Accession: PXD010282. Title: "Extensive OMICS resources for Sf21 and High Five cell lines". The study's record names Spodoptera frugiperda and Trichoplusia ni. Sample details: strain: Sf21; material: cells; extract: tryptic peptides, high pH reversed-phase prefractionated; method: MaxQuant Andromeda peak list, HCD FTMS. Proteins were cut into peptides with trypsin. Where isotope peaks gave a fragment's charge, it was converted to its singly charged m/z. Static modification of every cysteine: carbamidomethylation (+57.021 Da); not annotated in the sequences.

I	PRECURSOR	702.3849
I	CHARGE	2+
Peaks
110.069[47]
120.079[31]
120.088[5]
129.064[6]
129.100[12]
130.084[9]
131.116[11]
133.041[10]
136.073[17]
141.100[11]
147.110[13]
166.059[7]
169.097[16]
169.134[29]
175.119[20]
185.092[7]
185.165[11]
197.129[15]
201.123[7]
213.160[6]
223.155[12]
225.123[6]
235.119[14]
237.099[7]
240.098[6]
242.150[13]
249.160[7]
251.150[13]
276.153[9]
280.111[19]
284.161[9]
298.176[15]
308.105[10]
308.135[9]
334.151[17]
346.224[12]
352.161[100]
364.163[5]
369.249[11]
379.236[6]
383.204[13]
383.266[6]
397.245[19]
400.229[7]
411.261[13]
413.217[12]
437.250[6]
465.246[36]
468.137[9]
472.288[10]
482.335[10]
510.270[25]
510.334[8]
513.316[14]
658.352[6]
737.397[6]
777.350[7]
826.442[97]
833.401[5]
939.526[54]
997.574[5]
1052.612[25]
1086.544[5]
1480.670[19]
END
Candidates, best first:
1. DVHIIPSELPQR, 0.99
Mods: none | Elemental formula: C62H102N18O19 | Calculated monoisotopic mass: 1402.7569 Da | Error: -1.2 ppm | Share of listed intensity explained: 49% | Cleavages seen: 6 of 11 | Measured neutral mass: 1402.755 Da
Labelled peaks: {"imm. H": 110.069, "y1": 175.119, "internal-PS": 185.092, "internal-HI-28": 223.155, "internal-HI": 251.150, "internal-IPS": 298.176, "b3-18": 334.151, "b3": 352.161, "y3-17": 383.204, "y3": 400.229, "internal-IIPS": 411.261, "a4": 437.250, "b4": 465.246, "y4": 513.316, "y7": 826.442, "y8": 939.526, "y9": 1052.612}